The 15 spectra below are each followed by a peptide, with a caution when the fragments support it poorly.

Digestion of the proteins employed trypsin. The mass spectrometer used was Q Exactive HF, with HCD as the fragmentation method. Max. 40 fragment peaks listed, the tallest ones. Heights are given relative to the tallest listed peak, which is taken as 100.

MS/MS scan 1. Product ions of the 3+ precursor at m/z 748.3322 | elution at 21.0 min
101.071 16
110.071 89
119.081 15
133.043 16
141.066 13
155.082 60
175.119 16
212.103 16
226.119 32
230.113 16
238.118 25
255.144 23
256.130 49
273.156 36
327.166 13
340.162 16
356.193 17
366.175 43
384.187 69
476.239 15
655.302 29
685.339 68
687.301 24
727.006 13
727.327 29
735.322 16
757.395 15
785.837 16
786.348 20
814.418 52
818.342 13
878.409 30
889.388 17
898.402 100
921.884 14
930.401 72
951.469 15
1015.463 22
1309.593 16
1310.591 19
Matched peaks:
101.071 → Q immonium
110.071 → H immonium
133.043 → C(cam) immonium
155.082 → b2
175.119 → y1
212.103 → TQ-18 internal
226.119 → QP internal
230.113 → TQ internal
238.118 → b3-18
256.130 → b3
327.166 → TQP internal
356.193 → a4
366.175 → b4-18
384.187 → b4
655.302 → y12-64^2
687.301 → y12^2
757.395 → y7-64
814.418 → y8-64
878.409 → y8
898.402 → y16-64^2
921.884 → y16-17^2
930.401 → y16^2
951.469 → y9-64
1015.463 → y9
What it could be:
  PGTQPQTC(+57.02)PTC(+57.02)HGSGQVQM(+15.99)R (prob. 0.90)
Precursor mass error: +3.1 ppm
Share of listed intensity explained: 71%
Backbone bonds with an ion: 7 of 19
Observed mass: 2241.975 Da

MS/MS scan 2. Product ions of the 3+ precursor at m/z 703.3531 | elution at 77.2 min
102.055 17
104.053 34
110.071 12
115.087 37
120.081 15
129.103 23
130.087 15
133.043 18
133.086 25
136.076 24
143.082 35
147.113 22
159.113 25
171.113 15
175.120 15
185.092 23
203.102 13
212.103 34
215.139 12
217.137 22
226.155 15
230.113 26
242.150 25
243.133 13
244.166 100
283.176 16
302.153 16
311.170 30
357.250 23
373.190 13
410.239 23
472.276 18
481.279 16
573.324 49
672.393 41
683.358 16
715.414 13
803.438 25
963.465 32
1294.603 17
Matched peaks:
102.055 → E immonium
104.053 → M immonium
115.087 → a2
129.103 → y1-18
130.087 → y1-17
133.043 → C(cam) immonium
143.082 → b2
147.113 → y1
171.113 → VA internal
185.092 → TT-18 internal
203.102 → TT internal
212.103 → b3-18
215.139 → IT internal
226.155 → y2-18
230.113 → b3
242.150 → AGL internal
244.166 → y2
302.153 → GLM internal
311.170 → b4-18
357.250 → y3
373.190 → AGLM internal
472.276 → y4
573.324 → y5
672.393 → y6
683.358 → b8-18
803.438 → y7
963.465 → y8
1294.603 → y11
What it could be:
  AASVAGLMITTEC(+57.02)MVTDLPK (prob. 0.99)
Precursor mass error: +0.5 ppm
Share of listed intensity explained: 77%
Backbone bonds with an ion: 11 of 19
Observed mass: 2107.037 Da

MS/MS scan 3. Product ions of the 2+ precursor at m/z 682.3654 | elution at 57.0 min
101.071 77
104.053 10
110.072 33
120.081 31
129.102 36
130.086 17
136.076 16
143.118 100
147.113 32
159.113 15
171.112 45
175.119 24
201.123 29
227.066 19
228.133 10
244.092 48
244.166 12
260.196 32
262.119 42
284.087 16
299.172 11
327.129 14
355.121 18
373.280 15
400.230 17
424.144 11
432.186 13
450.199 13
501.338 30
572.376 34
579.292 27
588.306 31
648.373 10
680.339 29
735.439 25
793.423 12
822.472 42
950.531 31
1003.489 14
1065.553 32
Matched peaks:
101.071 → Q immonium
129.102 → y1-18
130.086 → y1-17
136.076 → Y immonium
143.118 → a2
147.113 → y1
171.112 → b2
228.133 → VQ internal
244.092 → QD internal
260.196 → y2
299.172 → b3
373.280 → y3
501.338 → y5
572.376 → y6
588.306 → y12-18^2
735.439 → y7
822.472 → y8
950.531 → y10
1065.553 → y11
What it could be:
  AVQDGASYAGAILK (prob. 0.99)
Precursor mass error: +1.4 ppm
Share of listed intensity explained: 62%
Backbone bonds with an ion: 10 of 13
Observed mass: 1362.716 Da

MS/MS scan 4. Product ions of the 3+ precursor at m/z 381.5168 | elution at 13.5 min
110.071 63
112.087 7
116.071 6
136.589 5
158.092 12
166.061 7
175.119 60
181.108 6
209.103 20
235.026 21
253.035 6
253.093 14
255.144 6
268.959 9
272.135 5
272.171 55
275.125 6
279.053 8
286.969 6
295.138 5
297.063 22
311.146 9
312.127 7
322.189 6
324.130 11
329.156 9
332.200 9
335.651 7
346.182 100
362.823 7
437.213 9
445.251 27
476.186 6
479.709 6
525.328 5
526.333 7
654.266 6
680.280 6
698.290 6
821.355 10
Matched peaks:
110.071 → H immonium
112.087 → R-17 immonium
158.092 → y1-17
175.119 → y1
181.108 → AH-28 internal
209.103 → AH internal
253.093 → HD internal
272.135 → y2-17
322.189 → b3
324.130 → AHD internal
329.156 → y3-17
346.182 → y3
437.213 → b4
445.251 → y4
479.709 → y8^2
680.280 → b6-18
698.290 → b6
821.355 → y7
What it could be:
  IAHDC(+57.02)TVGNR (prob. 0.99)
Precursor mass error: -1.1 ppm
Share of listed intensity explained: 63%
Backbone bonds with an ion: 6 of 9
Observed mass: 1141.529 Da

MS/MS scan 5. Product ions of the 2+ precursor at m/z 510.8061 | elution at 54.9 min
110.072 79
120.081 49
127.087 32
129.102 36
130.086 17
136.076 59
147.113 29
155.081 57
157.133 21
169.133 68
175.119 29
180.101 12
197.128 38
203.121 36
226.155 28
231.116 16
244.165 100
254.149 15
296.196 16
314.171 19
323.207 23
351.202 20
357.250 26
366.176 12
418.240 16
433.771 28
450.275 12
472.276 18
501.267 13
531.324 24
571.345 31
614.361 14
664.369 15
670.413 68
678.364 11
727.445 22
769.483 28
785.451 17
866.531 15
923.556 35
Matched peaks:
127.087 → a2
129.102 → y1-18
130.086 → y1-17
147.113 → y1
155.081 → b2
169.133 → PV-28 internal
197.128 → PV internal
226.155 → y2-18
244.165 → y2
254.149 → GPV internal
296.196 → PVV internal
314.171 → VVD internal
323.207 → a4
351.202 → b4
357.250 → y3
433.771 → y8^2
450.275 → b5
472.276 → y4
531.324 → b6-18
571.345 → y5
664.369 → b7
670.413 → y6
769.483 → y7
866.531 → y8
923.556 → y9
What it could be:
  PGPVVVDLPK (prob. 0.99)
Precursor mass error: -3.8 ppm
Share of listed intensity explained: 66%
Backbone bonds with an ion: 9 of 9
Observed mass: 1019.598 Da

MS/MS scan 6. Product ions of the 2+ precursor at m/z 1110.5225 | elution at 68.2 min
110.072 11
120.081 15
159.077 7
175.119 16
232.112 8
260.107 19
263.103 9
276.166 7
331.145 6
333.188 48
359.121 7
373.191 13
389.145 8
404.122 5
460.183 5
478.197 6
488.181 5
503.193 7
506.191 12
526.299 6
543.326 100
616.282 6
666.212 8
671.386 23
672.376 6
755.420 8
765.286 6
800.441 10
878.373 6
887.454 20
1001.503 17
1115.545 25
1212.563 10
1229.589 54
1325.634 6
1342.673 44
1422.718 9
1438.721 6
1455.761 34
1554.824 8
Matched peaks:
120.081 → F immonium
159.077 → GT internal
175.119 → y1
232.112 → C(+57.02)V-28 internal
260.107 → C(+57.02)V internal
263.103 → b2
276.166 → y2
331.145 → AC(+57.02)V internal
333.188 → y3
359.121 → DGN(+0.98)A internal
373.191 → C(+57.02)VL internal
404.122 → GN(+0.98)AC(+57.02) internal
478.197 → a5
488.181 → b5-18
506.191 → b5
526.299 → y5-17
543.326 → y5
671.386 → y6
765.286 → b7
878.373 → b8
887.454 → y8
1001.503 → y9
1115.545 → y10
1212.563 → y11-17
1229.589 → y11
1342.673 → y12
1438.721 → y13-17
1455.761 → y13
1554.824 → y14
What it could be:
  FDGN(+0.98)AC(+57.02)VLLNNNSEQPIGTR (prob. 0.95)
Precursor mass error: +1.2 ppm
Share of listed intensity explained: 86%
Backbone bonds with an ion: 14 of 19
Observed mass: 2219.030 Da

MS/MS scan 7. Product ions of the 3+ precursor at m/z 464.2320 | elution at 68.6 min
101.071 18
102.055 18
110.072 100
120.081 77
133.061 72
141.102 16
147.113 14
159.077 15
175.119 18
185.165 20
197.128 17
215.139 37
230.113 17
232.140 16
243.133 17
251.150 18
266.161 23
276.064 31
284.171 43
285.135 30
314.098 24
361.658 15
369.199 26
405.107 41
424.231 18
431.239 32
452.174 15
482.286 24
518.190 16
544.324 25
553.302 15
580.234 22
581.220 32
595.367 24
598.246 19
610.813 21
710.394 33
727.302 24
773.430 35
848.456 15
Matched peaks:
101.071 → Q immonium
102.055 → E immonium
110.072 → H immonium
120.081 → F immonium
147.113 → y1
266.161 → y2-18
276.064 → b2
284.171 → y2
405.107 → b3
431.239 → y3
518.190 → b4
544.324 → y4
773.430 → y6
What it could be:
  DC(+57.02)ELVTQIFHK as its M+1 isotope (prob. 0.99)
Share of listed intensity explained: 43%
Backbone bonds with an ion: 8 of 10
Observed mass: 1389.674 Da (M+1 peak)

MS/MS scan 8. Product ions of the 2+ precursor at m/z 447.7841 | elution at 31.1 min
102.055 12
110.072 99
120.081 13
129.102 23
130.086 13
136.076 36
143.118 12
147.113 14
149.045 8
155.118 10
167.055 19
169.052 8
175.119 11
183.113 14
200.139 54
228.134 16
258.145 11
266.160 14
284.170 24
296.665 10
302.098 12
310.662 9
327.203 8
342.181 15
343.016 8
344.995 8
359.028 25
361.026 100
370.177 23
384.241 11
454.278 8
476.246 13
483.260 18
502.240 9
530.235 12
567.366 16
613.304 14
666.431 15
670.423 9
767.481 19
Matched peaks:
110.072 → H immonium
129.102 → y1-18
130.086 → y1-17
147.113 → y1
200.139 → a2
228.134 → b2
266.160 → y2-18
284.170 → y2
327.203 → b3
454.278 → y4
567.366 → y5
666.431 → y6
What it could be:
  NLVIAVHK as its M+1 isotope (prob. 0.99)
Share of listed intensity explained: 39%
Backbone bonds with an ion: 5 of 7
Observed mass: 893.554 Da (M+1 peak)

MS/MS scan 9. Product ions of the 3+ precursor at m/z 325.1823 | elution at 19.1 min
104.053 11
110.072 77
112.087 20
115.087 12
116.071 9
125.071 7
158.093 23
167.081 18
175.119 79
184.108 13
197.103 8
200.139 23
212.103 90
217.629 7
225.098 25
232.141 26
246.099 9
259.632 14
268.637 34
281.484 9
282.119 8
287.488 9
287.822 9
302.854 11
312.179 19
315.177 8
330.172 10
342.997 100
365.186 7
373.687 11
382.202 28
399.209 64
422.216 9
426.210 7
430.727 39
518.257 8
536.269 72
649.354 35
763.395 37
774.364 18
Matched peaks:
110.072 → H immonium
112.087 → R-17 immonium
158.093 → y1-17
175.119 → y1
184.108 → PN-28 internal
197.103 → HS-28 internal
212.103 → PN internal
225.098 → HS internal
259.632 → y4-18^2
268.637 → y4^2
287.488 → y7^3
287.822 → y7^3 M+1
312.179 → y2
373.687 → y6-17^2
382.202 → y6^2
399.209 → y3
422.216 → y7-17^2
430.727 → y7^2
518.257 → y4-18
536.269 → y4
649.354 → y5
763.395 → y6
What it could be:
  LPNLHSHR (prob. 0.99)
Precursor mass error: -0.3 ppm
Share of listed intensity explained: 70%
Backbone bonds with an ion: 7 of 7
Observed mass: 972.525 Da

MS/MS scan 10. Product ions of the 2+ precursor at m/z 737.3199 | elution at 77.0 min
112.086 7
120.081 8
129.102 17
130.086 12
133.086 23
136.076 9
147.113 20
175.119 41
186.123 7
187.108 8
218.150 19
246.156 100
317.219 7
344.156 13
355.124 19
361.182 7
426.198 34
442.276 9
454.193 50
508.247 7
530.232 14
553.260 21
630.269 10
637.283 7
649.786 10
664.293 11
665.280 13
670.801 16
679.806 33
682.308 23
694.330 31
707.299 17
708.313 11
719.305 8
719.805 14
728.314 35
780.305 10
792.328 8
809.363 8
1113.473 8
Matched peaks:
112.086 → R-17 immonium
120.081 → F immonium
175.119 → y1
187.108 → a2
246.156 → y2
344.156 → y3-17
361.182 → y3
508.247 → y4
630.269 → y10^2
637.283 → a6
665.280 → b6
670.801 → y11-18^2
679.806 → y11^2
694.330 → y5
728.314 → p-18^2
780.305 → b7
792.328 → y6-17
809.363 → y6
What it could be:
  DVAELVDWFDAR with a calcium ion in place of two protons (+37.947 Da) (unlocalised) (prob. 0.90)
Observed mass: 1472.625 Da

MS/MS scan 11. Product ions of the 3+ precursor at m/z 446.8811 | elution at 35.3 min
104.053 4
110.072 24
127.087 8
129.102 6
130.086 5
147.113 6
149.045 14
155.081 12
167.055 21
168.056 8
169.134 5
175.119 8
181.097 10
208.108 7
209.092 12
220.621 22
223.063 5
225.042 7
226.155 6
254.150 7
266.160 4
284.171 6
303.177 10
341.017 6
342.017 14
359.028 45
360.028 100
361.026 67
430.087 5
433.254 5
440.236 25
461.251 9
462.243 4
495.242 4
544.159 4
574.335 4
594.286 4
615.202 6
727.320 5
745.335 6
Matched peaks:
104.053 → M immonium
110.072 → H immonium
129.102 → y1-18
130.086 → y1-17
147.113 → y1
266.160 → y2-18
284.171 → y2
544.159 → b4
615.202 → b5
What it could be:
  MC(+57.02)HDAVEVLHK (prob. 0.80)
Observed mass: 1337.621 Da

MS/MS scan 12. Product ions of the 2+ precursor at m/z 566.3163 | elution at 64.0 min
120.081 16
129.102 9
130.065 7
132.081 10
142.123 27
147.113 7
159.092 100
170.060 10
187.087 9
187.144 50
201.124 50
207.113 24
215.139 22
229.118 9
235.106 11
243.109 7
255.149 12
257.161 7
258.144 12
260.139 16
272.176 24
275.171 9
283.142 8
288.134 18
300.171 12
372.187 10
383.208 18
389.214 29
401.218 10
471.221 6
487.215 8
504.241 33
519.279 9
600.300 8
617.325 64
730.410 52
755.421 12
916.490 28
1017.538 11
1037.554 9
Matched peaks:
129.102 → y1-18
147.113 → y1
159.092 → W immonium
187.144 → a2
201.124 → LD-28 internal
215.139 → b2
229.118 → LD internal
243.109 → NQ internal
257.161 → y2-18
258.144 → y2-17
260.139 → TW-28 internal
272.176 → WL-28 internal
275.171 → y2
288.134 → TW internal
300.171 → WL internal
372.187 → y3-17
383.208 → b3-18
389.214 → y3
401.218 → b3
471.221 → LDNQ internal
487.215 → y4-17
504.241 → y4
600.300 → y5-17
617.325 → y5
730.410 → y6
916.490 → y7
1017.538 → y8
What it could be:
  ITWLLDNQK as its M+1 isotope (prob. 0.99)
Share of listed intensity explained: 79%
Backbone bonds with an ion: 8 of 8
Observed mass: 1130.618 Da (M+1 peak)

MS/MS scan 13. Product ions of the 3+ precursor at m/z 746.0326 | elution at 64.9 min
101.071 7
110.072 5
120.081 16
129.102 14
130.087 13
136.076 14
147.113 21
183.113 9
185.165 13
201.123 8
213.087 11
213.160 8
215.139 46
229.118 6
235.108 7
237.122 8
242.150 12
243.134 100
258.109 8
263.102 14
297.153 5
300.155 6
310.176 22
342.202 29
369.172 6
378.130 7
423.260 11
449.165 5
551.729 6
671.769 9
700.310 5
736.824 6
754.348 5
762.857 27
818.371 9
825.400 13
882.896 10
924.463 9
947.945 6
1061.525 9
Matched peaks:
101.071 → Q immonium
110.072 → H immonium
129.102 → y1-18
130.087 → y1-17
136.076 → Y immonium
147.113 → y1
185.165 → VL-28 internal
201.123 → EV-28 internal
213.087 → PD internal
213.160 → VL internal
215.139 → a2
229.118 → EV internal
242.150 → LQ internal
243.134 → b2
258.109 → QE internal
310.176 → y2
342.202 → b3
423.260 → y3
754.348 → y13-17^2
762.857 → y13^2
818.371 → y14-18^2
825.400 → y7
882.896 → y15-17^2
924.463 → b8
947.945 → y16^2
1061.525 → y9
What it could be:
  LEVLQEPDNHHVSAEDLYK (prob. 0.99)
Precursor mass error: -2.1 ppm
Share of listed intensity explained: 80%
Backbone bonds with an ion: 9 of 18
Observed mass: 2235.076 Da

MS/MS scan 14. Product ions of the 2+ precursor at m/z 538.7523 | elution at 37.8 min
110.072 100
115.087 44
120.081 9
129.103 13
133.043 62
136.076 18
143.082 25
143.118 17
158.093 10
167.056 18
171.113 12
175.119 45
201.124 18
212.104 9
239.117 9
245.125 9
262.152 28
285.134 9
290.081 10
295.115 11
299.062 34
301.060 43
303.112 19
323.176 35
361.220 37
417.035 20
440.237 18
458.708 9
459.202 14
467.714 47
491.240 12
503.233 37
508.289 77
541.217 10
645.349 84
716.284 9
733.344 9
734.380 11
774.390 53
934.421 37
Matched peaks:
110.072 → H immonium
115.087 → a2
120.081 → F immonium
133.043 → C(cam) immonium
143.082 → b2
158.093 → y1-17
175.119 → y1
245.125 → y2-17
262.152 → y2
285.134 → HF internal
290.081 → C(+57.02)E internal
303.112 → b3
323.176 → y5^2
361.220 → y3
458.708 → y7-18^2
459.202 → y7-17^2
467.714 → y7^2
503.233 → y8^2
508.289 → y4
645.349 → y5
716.284 → b6
774.390 → y6
934.421 → y7
What it could be:
  AAC(+57.02)EHFVSR (prob. 0.99)
Precursor mass error: +2.9 ppm
Share of listed intensity explained: 74%
Backbone bonds with an ion: 8 of 8
Observed mass: 1075.490 Da

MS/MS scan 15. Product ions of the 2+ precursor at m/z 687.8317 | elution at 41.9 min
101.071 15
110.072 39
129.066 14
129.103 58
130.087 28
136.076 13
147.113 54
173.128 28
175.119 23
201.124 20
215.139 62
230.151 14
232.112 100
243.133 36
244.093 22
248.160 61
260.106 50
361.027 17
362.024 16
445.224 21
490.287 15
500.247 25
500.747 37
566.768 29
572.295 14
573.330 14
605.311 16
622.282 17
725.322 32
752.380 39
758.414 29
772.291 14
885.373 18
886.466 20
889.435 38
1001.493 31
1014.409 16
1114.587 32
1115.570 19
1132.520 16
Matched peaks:
101.071 → Q immonium
110.072 → H immonium
129.103 → y1-18
130.087 → y1-17
147.113 → y1
215.139 → a2
230.151 → y2-18
243.133 → b2
244.093 → N(+0.98)Q internal
248.160 → y2
445.224 → y7^2
490.287 → y4
500.247 → y8-18^2
500.747 → y8-17^2
566.768 → y9^2
605.311 → y5
622.282 → y10-18^2
752.380 → y6
885.373 → b7
889.435 → y7
1014.409 → b8
1132.520 → y9
What it could be:
  LEN(+0.98)QHFDEITK (prob. 0.90)
  LENQ(+0.98)HFDEITK (prob. 0.05)
Same sequence; the site is what is uncertain.
Precursor mass error: +1.8 ppm
Share of listed intensity explained: 58%
Backbone bonds with an ion: 8 of 10
Observed mass: 1373.649 Da